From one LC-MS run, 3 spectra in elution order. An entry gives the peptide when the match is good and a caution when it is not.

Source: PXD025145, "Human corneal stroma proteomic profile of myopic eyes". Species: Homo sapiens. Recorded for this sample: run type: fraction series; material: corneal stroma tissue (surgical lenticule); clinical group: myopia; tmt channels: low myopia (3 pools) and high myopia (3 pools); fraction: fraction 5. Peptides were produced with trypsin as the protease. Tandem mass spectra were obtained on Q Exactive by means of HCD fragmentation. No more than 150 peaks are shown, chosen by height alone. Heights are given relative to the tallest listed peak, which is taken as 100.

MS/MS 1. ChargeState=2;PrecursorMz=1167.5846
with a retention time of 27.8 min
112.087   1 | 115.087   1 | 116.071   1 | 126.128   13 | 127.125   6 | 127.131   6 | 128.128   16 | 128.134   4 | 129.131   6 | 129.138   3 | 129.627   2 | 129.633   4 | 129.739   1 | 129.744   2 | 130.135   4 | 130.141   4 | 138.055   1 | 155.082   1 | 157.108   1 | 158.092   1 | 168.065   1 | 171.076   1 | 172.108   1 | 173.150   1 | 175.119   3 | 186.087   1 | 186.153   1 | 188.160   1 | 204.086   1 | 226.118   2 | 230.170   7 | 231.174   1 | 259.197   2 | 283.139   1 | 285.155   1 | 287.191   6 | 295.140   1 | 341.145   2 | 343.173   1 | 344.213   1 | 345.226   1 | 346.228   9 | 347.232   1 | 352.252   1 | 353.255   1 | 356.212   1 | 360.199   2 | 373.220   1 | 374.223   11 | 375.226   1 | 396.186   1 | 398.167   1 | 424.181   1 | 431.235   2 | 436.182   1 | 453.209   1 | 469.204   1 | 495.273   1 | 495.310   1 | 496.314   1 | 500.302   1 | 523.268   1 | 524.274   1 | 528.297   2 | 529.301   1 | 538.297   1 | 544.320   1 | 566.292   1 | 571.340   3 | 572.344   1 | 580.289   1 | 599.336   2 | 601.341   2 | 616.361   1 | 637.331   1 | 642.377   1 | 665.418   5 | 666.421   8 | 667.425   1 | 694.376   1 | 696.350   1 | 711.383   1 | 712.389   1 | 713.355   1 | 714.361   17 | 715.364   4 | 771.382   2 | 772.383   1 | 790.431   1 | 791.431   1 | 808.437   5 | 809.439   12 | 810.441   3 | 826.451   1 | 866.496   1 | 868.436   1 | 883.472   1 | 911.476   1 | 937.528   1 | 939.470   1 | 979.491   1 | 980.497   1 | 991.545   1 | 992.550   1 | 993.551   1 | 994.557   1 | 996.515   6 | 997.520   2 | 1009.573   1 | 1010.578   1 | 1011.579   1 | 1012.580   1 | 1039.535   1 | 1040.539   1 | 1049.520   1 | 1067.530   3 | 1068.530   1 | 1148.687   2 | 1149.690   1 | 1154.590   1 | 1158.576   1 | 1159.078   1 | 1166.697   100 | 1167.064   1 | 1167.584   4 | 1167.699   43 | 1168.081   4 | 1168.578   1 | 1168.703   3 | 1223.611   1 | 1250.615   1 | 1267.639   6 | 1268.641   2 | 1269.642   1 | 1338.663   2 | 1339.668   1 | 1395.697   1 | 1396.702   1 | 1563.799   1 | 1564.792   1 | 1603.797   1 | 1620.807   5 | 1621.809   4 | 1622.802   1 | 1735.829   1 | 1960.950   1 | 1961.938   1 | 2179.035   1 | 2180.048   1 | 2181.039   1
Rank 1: [TMT6plex]-GSPGADGPAGAP[Oxidation]GTP[Oxidation]GPQGIAGQR, moderate, 75%; alternatively other, very low, 25%
Precursor neutral mass: 2333.155 Da
Fragment matches:
112.09: immonium R-NH3
126.13: tag reporter
127.13: tag reporter
127.13: tag reporter
128.13: tag reporter
128.13: tag reporter
129.13: tag reporter
129.14: tag reporter
130.14: tag reporter
130.14: tag reporter
155.08: PG internal
157.11: y1-H2O
158.09: y1-NH3
171.08: P[Oxidation]G internal
175.12: y1
186.09: QG internal
226.12: PQ internal
230.17: cleaved tag
231.17: cleaved tag isotope
259.20: a1
283.14: GPQ internal
287.19: b1
341.15: PGAD internal
343.17: y3-NH3
346.23: a2
347.23: a2 isotope
356.21: b2-H2O
360.20: y3
374.22: b2
375.23: b2 isotope
396.19: P[Oxidation]GPQ internal
398.17: PGADG internal
431.24: y4
453.21: P[Oxidation]GPQG internal
500.30: a4
528.30: b4
529.30: b4 isotope
544.32: y5
566.29: P[Oxidation]GPQGI internal
571.34: a5
572.34: a5 isotope
599.34: b5
601.34: y6
696.35: b6-H2O
714.36: b6
715.36: b6 isotope
771.38: b7
772.38: b7 isotope
826.45: y8
868.44: b8
883.47: y9
911.48: a9
939.47: b9
979.49: y10-NH3
980.50: y10-NH3 isotope
996.52: y10
997.52: y10 isotope
1039.54: a11
1040.54: a11 isotope
1049.52: b11-H2O
1067.53: b11
1068.53: b11 isotope
1154.59: y12
1158.58: precursor-H2O(2+)
1159.08: precursor-H2O(2+) isotope
1167.58: precursor(2+)
1168.08: precursor(2+) isotope
1168.58: precursor(2+) 2nd isotope
1250.62: y13-NH3
1267.64: y13
1268.64: y13 isotope
1269.64: y13 2nd isotope
1395.70: y15
1396.70: y15 isotope
1563.80: y17
1564.79: y17 isotope
1620.81: y18
1621.81: y18 isotope
1622.80: y18 2nd isotope
1735.83: y19
1960.95: y22
1961.94: y22 isotope

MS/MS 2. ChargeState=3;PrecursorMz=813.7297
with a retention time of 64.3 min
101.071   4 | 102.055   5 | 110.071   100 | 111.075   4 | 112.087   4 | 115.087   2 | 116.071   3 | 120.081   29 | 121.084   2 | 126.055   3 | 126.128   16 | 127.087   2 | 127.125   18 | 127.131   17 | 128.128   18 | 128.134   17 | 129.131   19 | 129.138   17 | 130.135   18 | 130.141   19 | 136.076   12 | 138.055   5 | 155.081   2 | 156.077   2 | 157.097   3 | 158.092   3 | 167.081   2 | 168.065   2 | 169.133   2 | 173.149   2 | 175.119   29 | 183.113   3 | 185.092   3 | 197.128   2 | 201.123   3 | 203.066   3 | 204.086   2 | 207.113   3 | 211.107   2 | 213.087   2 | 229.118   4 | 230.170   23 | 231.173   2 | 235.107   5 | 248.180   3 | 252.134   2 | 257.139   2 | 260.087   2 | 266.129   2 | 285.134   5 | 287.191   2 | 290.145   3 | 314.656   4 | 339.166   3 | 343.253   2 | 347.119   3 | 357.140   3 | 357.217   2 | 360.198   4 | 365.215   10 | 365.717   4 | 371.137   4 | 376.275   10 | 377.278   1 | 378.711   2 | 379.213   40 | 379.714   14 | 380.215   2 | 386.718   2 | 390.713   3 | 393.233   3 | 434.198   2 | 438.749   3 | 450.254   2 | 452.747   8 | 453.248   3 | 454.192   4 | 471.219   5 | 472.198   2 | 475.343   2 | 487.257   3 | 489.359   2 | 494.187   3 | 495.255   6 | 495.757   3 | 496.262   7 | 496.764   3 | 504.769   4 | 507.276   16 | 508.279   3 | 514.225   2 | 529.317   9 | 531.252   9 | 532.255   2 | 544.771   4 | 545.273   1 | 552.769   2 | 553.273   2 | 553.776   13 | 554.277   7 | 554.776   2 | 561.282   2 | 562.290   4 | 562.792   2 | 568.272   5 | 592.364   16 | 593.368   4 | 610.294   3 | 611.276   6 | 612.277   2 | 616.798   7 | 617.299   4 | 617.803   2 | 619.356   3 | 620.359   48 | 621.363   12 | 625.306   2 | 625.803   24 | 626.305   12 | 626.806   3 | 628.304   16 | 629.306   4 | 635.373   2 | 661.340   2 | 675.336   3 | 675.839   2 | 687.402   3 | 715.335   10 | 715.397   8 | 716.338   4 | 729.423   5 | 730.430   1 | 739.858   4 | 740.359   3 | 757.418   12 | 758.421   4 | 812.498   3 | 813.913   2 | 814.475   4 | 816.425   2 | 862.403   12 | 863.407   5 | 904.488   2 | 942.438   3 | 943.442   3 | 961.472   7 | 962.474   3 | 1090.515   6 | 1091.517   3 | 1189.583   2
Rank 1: unidentified
Precursor neutral mass: 2438.167 Da

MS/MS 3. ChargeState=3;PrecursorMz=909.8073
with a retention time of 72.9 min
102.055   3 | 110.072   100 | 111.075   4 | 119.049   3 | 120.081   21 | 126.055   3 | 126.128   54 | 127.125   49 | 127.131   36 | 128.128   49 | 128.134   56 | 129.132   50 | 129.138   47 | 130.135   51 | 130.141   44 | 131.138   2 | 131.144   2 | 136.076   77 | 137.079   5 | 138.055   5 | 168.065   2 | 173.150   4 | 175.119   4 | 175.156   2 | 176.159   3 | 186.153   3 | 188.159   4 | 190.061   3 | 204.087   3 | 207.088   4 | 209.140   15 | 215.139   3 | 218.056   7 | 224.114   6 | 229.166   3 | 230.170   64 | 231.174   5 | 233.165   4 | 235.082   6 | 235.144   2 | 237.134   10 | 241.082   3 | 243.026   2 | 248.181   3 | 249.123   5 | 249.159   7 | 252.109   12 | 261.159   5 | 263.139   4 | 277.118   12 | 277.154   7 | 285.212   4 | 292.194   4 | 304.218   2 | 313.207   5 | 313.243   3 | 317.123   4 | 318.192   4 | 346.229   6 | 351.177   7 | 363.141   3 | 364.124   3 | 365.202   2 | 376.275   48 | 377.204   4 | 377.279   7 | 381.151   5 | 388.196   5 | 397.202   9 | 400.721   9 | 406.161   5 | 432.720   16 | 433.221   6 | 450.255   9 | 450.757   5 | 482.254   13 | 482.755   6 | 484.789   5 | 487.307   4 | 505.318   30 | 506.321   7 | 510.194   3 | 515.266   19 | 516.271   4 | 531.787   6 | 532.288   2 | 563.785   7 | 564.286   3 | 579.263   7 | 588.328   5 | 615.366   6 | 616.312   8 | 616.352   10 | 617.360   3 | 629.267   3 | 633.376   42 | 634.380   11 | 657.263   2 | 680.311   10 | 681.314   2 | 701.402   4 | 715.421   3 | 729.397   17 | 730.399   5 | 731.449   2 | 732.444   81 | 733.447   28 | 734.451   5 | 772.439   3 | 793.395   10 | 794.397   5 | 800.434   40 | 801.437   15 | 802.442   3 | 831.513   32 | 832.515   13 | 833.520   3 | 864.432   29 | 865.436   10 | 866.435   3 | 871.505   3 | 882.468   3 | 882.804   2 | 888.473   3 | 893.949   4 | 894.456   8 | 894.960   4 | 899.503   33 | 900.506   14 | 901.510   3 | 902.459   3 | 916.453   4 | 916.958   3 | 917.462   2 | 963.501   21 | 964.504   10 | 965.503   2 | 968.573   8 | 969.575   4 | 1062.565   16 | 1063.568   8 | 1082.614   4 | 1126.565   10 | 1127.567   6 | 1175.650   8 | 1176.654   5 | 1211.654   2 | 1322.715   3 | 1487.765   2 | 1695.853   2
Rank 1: [TMT6plex]-M[Oxidation]SDTLAVYIFEENHVVQEK[TMT6plex] at M+1, very high, 99%
Calculated mass: 2725.4039 Da; Protein match: MAM domain-containing protein 2 (MAMDC2, Q7Z304); Protein positions: 424-442; Precursor neutral mass: 2726.400 Da (M+1 peak)
Fragment matches:
102.06: immonium E
110.07: immonium H
111.08: immonium H isotope
120.08: immonium F
126.13: tag reporter
127.13: tag reporter
127.13: tag reporter
128.13: tag reporter
128.13: tag reporter
129.13: tag reporter
129.14: tag reporter
130.14: tag reporter
130.14: tag reporter
131.14: tag reporter
131.14: tag reporter
136.08: immonium Y
137.08: immonium Y isotope
209.14: HV-CO internal
215.14: TL internal
224.11: NH-CO internal
230.17: cleaved tag
231.17: cleaved tag isotope
233.17: IF-CO internal
235.14: VY-CO internal
237.13: HV internal
249.12: FE-CO internal
249.16: YI-CO internal
252.11: NH internal
261.16: IF internal
263.14: VY internal
277.12: FE internal
277.15: YI internal
351.18: NHV internal
363.14: ENH-H2O internal
376.28: y1
377.20: b1
377.28: y1 isotope
381.15: ENH internal
406.16: FEE internal
484.79: y6(2+)
487.31: y2-H2O
505.32: y2
506.32: y2 isotope
510.19: EENH internal
515.27: b3-CH4SO
516.27: b3-CH4SO isotope
579.26: b3
615.37: y3-H2O
616.31: b4-CH4SO
616.35: y3-NH3
617.36: y3-NH3 isotope
633.38: y3
634.38: y3 isotope
680.31: b4
681.31: b4 isotope
715.42: y4-NH3
729.40: b5-CH4SO
730.40: b5-CH4SO isotope
732.44: y4
733.45: y4 isotope
734.45: y4 2nd isotope
793.40: b5
794.40: b5 isotope
800.43: b6-CH4SO
801.44: b6-CH4SO isotope
802.44: b6-CH4SO 2nd isotope
831.51: y5
832.52: y5 isotope
833.52: y5 2nd isotope
864.43: b6
865.44: b6 isotope
866.44: b6 2nd isotope
882.47: y12(2+)
899.50: b7-CH4SO
900.51: b7-CH4SO isotope
901.51: b7-CH4SO 2nd isotope
963.50: b7
964.50: b7 isotope
965.50: b7 2nd isotope
968.57: y6
969.58: y6 isotope
1062.57: b8-CH4SO
1063.57: b8-CH4SO isotope
1082.61: y7
1126.57: b8
1127.57: b8 isotope
1175.65: b9-CH4SO
1176.65: b9-CH4SO isotope
1211.65: y8
1322.72: b10-CH4SO
1487.77: y10